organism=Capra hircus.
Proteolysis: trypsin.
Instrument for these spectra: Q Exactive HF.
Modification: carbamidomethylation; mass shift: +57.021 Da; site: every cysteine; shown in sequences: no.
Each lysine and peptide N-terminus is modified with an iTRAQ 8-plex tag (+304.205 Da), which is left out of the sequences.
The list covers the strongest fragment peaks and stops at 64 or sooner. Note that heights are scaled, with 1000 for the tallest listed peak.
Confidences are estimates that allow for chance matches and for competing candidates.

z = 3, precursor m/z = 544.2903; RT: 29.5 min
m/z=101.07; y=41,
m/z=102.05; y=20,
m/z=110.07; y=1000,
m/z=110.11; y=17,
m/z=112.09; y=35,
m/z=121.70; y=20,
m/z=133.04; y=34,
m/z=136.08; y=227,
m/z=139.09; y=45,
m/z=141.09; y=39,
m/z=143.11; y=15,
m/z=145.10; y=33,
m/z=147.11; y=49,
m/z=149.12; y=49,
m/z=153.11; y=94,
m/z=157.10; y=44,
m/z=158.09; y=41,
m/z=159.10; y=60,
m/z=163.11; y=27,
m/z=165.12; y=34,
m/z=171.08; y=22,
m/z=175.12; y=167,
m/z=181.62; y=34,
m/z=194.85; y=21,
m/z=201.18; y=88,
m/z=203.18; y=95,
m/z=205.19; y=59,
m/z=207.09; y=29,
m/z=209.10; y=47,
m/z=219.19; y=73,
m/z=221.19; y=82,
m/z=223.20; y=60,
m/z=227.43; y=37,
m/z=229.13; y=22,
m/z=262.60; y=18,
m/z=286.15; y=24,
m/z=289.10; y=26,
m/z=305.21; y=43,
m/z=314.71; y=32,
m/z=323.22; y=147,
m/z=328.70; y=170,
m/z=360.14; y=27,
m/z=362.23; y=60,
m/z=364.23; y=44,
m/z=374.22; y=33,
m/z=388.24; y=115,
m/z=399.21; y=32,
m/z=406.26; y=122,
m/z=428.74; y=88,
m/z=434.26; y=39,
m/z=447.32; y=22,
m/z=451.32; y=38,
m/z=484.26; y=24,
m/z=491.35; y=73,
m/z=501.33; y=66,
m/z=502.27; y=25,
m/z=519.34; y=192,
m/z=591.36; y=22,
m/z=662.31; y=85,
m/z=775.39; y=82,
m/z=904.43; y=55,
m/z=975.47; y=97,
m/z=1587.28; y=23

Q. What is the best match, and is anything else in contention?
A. {"TLHAELCQAGAR": "99%"}

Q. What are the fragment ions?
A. 175.12 y1 | 502.27 y5 | 662.31 y6 | 775.39 y7 | 904.43 y8 | 975.47 y9 | 406.26 b1 | 519.34 b2 | 328.70 b3²⁺ | 364.23 b4²⁺ | 428.74 b5²⁺ | 158.09 y1-NH3 | 229.13 y2-NH3 | 286.15 y3-NH3 | 501.33 b2-H2O | 491.35 a2 | 209.10 internal HA | 289.10 internal CQ | 101.07 imm. Q | 102.05 imm. E | 110.07 imm. H | 112.09 imm. R-NH3 | 133.04 imm. C(cam)